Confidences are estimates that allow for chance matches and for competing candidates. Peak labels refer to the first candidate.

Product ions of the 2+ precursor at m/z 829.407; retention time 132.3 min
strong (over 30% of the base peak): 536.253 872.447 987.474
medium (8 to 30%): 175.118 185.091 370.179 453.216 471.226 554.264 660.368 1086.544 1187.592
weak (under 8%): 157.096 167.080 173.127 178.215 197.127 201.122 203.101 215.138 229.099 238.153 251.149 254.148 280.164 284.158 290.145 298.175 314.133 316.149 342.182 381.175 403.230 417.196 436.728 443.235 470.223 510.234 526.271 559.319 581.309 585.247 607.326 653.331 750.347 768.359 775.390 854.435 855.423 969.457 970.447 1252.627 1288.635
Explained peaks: 175.118 y1 +R | 290.145 y2 +D | 403.230 y3 +I | 559.319 y5 +GV | 660.368 y6 +T | 775.390 y7 +D | 872.447 y8 +P | 436.728 y8++ | 987.474 y9 +D | 1086.544 y10 +V | 1187.592 y11 +T | 1288.635 y12 +T | 370.179 b3 +C[Pyro-carbamidomethyl]IL | 471.226 b4 +T | 854.435 y8-H2O | 855.423 y8-NH3 | 969.457 y9-H2O | 970.447 y9-NH3 | 453.216 b4-H2O | 554.264 b5-H2O | 653.331 b6-H2O | 768.359 b7-H2O | 229.099 a2 | 342.182 a3 | 443.235 a4 | 157.096 internal GV | 173.127 internal TV-CO | 185.091 internal TT-H2O | 197.127 internal LT-H2O | 201.122 internal TV | 203.101 internal TT | 215.138 internal LT | 314.133 internal PDT | 316.149 internal TVD | 417.196 internal TTVD | 470.223 internal PDTGV
Leading candidate: C[Pyro-carbamidomethyl]ILTTVDPDTGVIDR (leaning)

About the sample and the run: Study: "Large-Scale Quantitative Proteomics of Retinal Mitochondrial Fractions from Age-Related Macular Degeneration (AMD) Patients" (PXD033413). The sample analysed here came from Homo sapiens. Recorded for this sample: material: retinal pigment epithelium, organelle-enriched fraction; clinical group: no AMD (Minnesota Grading System stage 1). Proteolysis was carried out with trypsin. Data were collected on Orbitrap Fusion Lumos.